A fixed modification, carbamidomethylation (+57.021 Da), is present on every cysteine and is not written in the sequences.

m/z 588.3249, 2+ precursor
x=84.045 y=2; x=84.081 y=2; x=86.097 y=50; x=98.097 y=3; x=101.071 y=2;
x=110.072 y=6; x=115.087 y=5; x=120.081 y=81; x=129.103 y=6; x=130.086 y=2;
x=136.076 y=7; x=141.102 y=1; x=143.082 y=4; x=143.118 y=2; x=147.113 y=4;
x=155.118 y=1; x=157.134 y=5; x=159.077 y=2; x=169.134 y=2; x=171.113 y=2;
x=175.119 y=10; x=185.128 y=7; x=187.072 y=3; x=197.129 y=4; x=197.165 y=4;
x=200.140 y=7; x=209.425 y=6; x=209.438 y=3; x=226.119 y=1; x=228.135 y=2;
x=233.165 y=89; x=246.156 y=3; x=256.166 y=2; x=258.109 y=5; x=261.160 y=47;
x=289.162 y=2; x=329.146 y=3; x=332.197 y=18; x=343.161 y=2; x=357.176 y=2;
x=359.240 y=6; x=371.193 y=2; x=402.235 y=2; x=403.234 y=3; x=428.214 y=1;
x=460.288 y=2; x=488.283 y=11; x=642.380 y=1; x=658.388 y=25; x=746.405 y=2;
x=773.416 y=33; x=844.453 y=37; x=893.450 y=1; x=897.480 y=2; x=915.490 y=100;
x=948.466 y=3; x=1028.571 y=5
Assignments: 915.490 y9, 233.165 a2, 120.081 imm(F), 86.097 imm(L/I), 261.160 b2, 844.453 y8, 773.416 y7, 658.388 y6, 332.197 b3, 488.283 y4, 175.119 y1, 185.128 internal LA, 359.240 y3, 258.109 internal AAD, 157.134 internal LA-CO, 1028.571 y10, 115.087 internal AA-CO, 143.082 internal AA, 246.156 y2, 329.146 internal AADA, 403.234 b4, 187.072 internal AD, 84.045 imm(E-H2O), 256.166 internal LAA, 371.193 internal LAAD, 143.118 internal AV-CO, 159.077 internal AD-CO, 171.113 internal AV, 357.176 internal ADAV, 897.480 y9-H2O
Rank 1: FLAADAVELAR [0.99]
Modifications: none
Monoisotopic mass: 1174.6346 Da
Precursor mass error: +0.5 ppm
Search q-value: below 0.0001
Source protein: Transketolase, plasmid (cbbTP, P21726)
Neutral mass: 1174.635 Da
Order not shown by the fragments: A6-V7

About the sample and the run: Source organism: Cupriavidus necator H16. Conditions of this sample: strain: H16 (DSM 428); genome: GCA_000009285.2; material: whole cells; setting: chemostat steady state; medium: minimal medium, ammonium limitation (fructose carbon source); dilution rate: 0.25 per hour. Peptides were generated by digestion with trypsin. Acquisition: HCD on Q Exactive HF.